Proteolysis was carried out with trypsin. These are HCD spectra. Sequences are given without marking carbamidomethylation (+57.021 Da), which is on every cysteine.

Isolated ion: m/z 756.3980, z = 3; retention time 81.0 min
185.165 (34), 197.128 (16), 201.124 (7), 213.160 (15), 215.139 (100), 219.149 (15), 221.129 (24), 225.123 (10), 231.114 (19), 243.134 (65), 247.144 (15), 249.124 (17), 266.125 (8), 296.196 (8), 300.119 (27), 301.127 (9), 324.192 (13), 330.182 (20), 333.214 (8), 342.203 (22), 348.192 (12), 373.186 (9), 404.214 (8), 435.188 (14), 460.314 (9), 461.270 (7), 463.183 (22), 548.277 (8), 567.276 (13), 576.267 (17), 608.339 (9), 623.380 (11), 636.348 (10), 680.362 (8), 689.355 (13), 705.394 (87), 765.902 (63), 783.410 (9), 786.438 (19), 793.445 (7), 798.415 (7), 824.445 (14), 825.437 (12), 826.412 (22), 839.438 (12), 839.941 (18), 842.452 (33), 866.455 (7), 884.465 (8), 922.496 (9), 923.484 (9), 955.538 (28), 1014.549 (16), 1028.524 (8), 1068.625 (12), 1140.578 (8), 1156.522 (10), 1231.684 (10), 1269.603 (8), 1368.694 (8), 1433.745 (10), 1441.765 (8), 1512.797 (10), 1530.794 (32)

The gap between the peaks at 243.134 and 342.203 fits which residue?
The step is 99.069; valine (V) has residue mass 99.068 and matches it.

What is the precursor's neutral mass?
The m/z less the proton mass (1.00728), all multiplied by 3, is 2266.172 Da.

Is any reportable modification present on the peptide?
None.

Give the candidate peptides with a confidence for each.
EIVFTFPSDYILHPFQSVK (confidence 0.99)

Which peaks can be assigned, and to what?
a2 (215.139), internal-VF-CO (219.149), internal-FT-CO (221.129), b2-H2O (225.123), internal-FT-H2O (231.114), b2 (243.134), internal-VF (247.144), internal-FT (249.124), internal-PSD (300.119), b3-H2O (324.192), internal-VFT-H2O (330.182), y3 (333.214), b3 (342.203), internal-VFT (348.192), internal-PFQ (373.186), y4 (461.270), internal-PSDY (463.183), internal-PSDYI (576.267), y5 (608.339), internal-PSDYIL (689.355), y6 (705.394), y13++ (765.902), y7-H2O (824.445), y14++ (839.438), y14++ 13C (839.941), y7 (842.452), y8 (955.538), y9 (1068.625), y10 (1231.684), y12 (1433.745), y13-H2O (1512.797), y13 (1530.794)
Probably mixed in: IVELYHAGEAGLDLYYSLLK, charge 3, m/z 756.41; its peaks: b2 (213.160), y4 (460.314), y5 (623.380), y6 (786.438), y8 (1014.549), y13 (1441.765)